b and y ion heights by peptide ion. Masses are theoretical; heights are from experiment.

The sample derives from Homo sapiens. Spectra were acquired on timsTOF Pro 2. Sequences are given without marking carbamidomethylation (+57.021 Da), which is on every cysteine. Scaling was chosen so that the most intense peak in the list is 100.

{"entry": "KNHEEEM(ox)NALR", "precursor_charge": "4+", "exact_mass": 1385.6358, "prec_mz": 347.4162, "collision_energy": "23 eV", "peaks": [[288.203, 55.9, "y2"], [319.648, 30.5, "b5(2+)"], [359.240, 91.5, "y3"], [384.170, 100.0, "b6(2+)"], [457.687, 60.2, "b7(2+)"], [473.283, 75.4, "y4"], [509.247, 66.1, "b4"], [514.709, 73.7, "b8(2+)"], [638.289, 49.1, "b5"], [767.332, 53.4, "b6"], [914.367, 29.7, "b7"]]}

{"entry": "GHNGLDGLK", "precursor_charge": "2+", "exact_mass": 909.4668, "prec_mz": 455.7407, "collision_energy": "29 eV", "peaks": [[317.218, 67.1, "y3"], [432.245, 39.4, "y4"], [479.236, 100.0, "b5"], [545.329, 44.5, "y5"], [594.263, 55.5, "b6"], [602.351, 33.6, "y6"], [651.284, 41.6, "b7"], [716.394, 99.3, "y7"]]}

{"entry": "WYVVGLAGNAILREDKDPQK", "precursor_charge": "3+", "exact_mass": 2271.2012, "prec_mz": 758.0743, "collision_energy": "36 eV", "peaks": [[275.171, 6.8, "y2"], [350.150, 69.4, "b2"], [372.224, 27.8, "y3"], [449.218, 51.2, "b3"], [487.251, 12.2, "y4"], [548.287, 26.2, "b4"], [564.804, 18.7, "y9(2+)"], [605.308, 14.3, "b5"], [615.346, 15.0, "y5"], [718.392, 33.9, "b6"], [730.373, 7.0, "y6"], [742.397, 18.2, "y13(2+)"], [777.915, 50.0, "y14(2+)"], [789.429, 23.6, "b7"], [834.457, 26.4, "y15(2+)"], [859.416, 9.3, "y7"], [862.968, 75.2, "y16(2+)"], [912.502, 100.0, "y17(2+)"], [950.999, 18.5, "b17(2+)"], [962.037, 47.0, "y18(2+)"], [1015.517, 15.6, "y8"], [1043.568, 17.5, "y19(2+)"], [1063.555, 5.4, "b19(2+)"], [1128.601, 9.3, "y9"], [1312.722, 7.2, "y11"]]}

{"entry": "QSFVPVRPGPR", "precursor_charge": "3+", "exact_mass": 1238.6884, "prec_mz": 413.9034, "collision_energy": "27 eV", "peaks": [[291.677, 21.8, "y5(2+)"], [329.193, 2.7, "y3"], [341.211, 15.1, "y6(2+)"], [363.166, 14.4, "b3"], [389.738, 100.0, "y7(2+)"], [426.246, 28.2, "y4"], [439.272, 14.9, "y8(2+)"], [512.806, 21.8, "y9(2+)"], [556.322, 15.3, "y10(2+)"], [658.356, 8.9, "b6"], [681.415, 19.8, "y6"], [778.468, 13.6, "y7"]]}

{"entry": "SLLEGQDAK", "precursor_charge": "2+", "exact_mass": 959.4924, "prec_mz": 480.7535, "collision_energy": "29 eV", "peaks": [[218.150, 15.2, "y2"], [314.207, 10.4, "b3"], [333.177, 6.5, "y3"], [443.250, 4.6, "b4"], [461.235, 20.2, "y4"], [518.257, 27.1, "y5"], [647.299, 50.3, "y6"], [743.357, 3.7, "b7"], [760.384, 100.0, "y7"], [873.468, 3.3, "y8"]]}

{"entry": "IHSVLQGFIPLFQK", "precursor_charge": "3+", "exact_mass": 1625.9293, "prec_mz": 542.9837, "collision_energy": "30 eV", "peaks": [[268.166, 68.5, "y4(2+)"], [338.182, 18.8, "b3"], [422.240, 45.0, "y3"], [437.251, 18.1, "b4"], [535.324, 40.3, "y4"], [539.308, 69.8, "y9(2+)"], [550.335, 34.9, "b5"], [632.377, 100.0, "y5"], [678.393, 37.6, "b6"], [735.415, 55.0, "b7"], [745.461, 38.3, "y6"], [882.483, 37.6, "b8"], [949.551, 8.1, "y8"], [995.567, 47.7, "b9"]]}